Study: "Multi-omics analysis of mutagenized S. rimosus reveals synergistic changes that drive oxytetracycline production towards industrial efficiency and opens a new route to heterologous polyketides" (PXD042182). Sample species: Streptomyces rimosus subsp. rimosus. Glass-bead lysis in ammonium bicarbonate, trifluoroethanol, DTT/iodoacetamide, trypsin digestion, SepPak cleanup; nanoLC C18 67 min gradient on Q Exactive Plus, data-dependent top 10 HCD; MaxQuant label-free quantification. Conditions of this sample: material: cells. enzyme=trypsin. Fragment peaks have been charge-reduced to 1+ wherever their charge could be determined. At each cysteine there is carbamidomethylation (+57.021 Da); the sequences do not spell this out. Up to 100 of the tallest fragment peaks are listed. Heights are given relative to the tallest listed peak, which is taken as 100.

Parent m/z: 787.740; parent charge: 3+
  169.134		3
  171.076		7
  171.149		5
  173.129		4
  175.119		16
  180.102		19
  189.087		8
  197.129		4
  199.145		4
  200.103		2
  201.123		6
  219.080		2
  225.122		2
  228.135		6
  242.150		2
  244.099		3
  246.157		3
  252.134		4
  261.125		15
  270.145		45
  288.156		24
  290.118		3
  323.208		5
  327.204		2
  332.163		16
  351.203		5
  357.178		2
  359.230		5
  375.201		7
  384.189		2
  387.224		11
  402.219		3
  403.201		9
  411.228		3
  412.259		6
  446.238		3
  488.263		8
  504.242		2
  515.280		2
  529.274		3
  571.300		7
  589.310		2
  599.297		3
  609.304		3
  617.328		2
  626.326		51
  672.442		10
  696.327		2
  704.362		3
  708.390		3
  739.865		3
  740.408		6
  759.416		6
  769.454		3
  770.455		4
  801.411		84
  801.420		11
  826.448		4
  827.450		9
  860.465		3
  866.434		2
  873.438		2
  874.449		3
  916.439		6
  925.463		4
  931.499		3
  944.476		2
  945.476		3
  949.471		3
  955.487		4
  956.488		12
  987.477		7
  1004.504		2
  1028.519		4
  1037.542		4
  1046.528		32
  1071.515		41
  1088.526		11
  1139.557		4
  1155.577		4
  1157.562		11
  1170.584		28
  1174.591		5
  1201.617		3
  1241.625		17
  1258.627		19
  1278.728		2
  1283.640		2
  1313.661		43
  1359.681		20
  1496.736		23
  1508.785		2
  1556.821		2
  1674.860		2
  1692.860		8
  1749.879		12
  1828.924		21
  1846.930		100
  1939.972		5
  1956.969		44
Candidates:
* STVVQPGPVHTGLTADPSIEAER - very strong, 99%
Mods: none; Molecular formula: C101H165N29O36; Theoretical neutral mass: 2360.1972 Da; Explained intensity: 55%; Backbone bonds with an ion: 19 of 22; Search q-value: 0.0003; Species: Streptomyces rimosus; Observed mass: 2360.198 Da; Order taken from the database: S1-T2, P8-V9, A21-E22
Ion assignments:
175.12,y(1)+ +R
375.20,y(3)+ +AE
504.24,y(4)+ +E
617.33,y(5)+ +I
704.36,y(6)+ +S
801.41,y(7)+ +P
916.44,y(8)+ +D
987.48,y(9)+ +A
1088.53,y(10)+ +T
1201.62,y(11)+ +L
1258.63,y(12)+ +G
1359.68,y(13)+ +T
1496.74,y(14)+ +H
1692.86,y(16)+ +PV
1749.88,y(17)+ +G
1846.93,y(18)+ +P
1037.54,y(20)++ +VQ
189.09,b(2)+ +ST
288.16,b(3)+ +V
387.22,b(4)+ +V
515.28,b(5)+ +Q
739.87,y(14)-H2O++
1674.86,y(16)-H2O+
866.43,y(17)-H2O++
1828.92,y(18)-H2O+
1956.97,y(19)-H2O+
171.08,b(2)-H2O+
270.15,b(3)-H2O+
359.23,a(4)+
169.13,PV-CO internal
171.15,VV-CO internal
173.13,TV-CO internal
197.13,PV internal
199.15,VV internal
201.12,TV internal
228.14,VQ internal
252.13,PGP internal
327.20,VVQ internal
351.20,PGPV internal
488.26,PGPVH internal
589.31,PGPVHT internal